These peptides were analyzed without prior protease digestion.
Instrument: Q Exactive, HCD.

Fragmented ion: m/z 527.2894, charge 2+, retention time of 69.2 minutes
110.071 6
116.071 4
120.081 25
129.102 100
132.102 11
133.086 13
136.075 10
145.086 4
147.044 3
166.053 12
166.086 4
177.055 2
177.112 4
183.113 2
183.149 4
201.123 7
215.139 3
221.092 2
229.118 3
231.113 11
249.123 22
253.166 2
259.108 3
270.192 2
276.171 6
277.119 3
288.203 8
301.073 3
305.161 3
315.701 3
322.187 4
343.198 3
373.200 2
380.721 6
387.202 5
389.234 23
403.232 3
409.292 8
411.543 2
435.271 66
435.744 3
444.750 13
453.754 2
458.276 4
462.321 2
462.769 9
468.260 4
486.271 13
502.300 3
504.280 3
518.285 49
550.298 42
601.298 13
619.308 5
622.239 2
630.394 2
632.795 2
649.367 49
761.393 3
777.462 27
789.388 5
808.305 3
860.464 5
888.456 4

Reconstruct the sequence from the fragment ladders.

For the precursor at m/z 527.2894 in charge state 2+, the neutral mass is 1052.564 Da.

We read the y series from the C-terminus, starting from water plus a proton (19.018):
y1 166.086: +147.068 = F
y2 322.187: +156.101 = R
y3 435.271: +113.084 = L/I
y4 550.298: +115.027 = D
y5 649.367: +99.069 = V
y6 777.462: +128.095 = K
Going from the last y ion to the whole peptide (MH+): 276.11 = a gap (could be E + F, in either order)

b ions in order from the N-terminus, measured from a proton (1.007):
b2 277.119: +276.112 = a gap (could be E + F, in either order)
b4 504.280: +227.161 = a gap (could be K + V, in either order)
b5 619.308: +115.028 = D
Delta mass, final b ion to full peptide (MH+ minus water): 416.25 = an open gap

So far the sequence reads {276.112}KVDLRF, with masses in place of the unread parts. Each L may be isoleucine.

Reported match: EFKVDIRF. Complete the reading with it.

- EF: calculated 276.111, observed 276.112
The whole peptide comes to 1052.565 Da, against 1052.564 measured.

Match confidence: 0.99
Fragment assignments:
Imm-F 120.081
y1 166.086
internal DI-CO 201.123
internal DI 229.118
a2 249.123
b2-H2O 259.108
internal IR 270.192
internal FK 276.171
b2 277.119
y2-NH3 305.161
y2 322.187
internal KVD 343.198
y6-NH3++ 380.721
b3-H2O 387.202
y6++ 389.234
y3 435.271
b7-H2O++ 435.744
b7++ 444.750
y7++ 462.769
b4-H2O 486.271
b4 504.280
precursor-H2O++ 518.285
y4 550.298
b5-H2O 601.298
b5 619.308
y5 649.367
y6 777.462